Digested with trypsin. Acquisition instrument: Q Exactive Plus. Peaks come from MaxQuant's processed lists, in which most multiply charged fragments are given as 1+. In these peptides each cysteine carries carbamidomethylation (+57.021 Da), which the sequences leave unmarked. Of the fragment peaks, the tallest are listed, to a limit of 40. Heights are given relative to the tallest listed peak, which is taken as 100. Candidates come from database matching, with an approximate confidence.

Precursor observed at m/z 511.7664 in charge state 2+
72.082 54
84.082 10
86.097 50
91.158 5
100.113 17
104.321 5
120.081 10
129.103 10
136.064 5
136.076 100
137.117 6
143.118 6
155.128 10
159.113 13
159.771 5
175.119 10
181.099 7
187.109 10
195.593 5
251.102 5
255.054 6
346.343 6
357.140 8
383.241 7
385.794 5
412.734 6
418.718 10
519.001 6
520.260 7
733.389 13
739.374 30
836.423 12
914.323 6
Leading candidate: VSPPGSDVEK[+8.0142] (55%) / none of these (45%)
Observed mass: 1021.518 Da
Annotation:
imm(V): 72.082
y1-18: 137.117
y1: 155.128
a2: 159.113
b2: 187.109
y3: 383.241
y8(2+): 418.718
b8: 739.374
y8: 836.423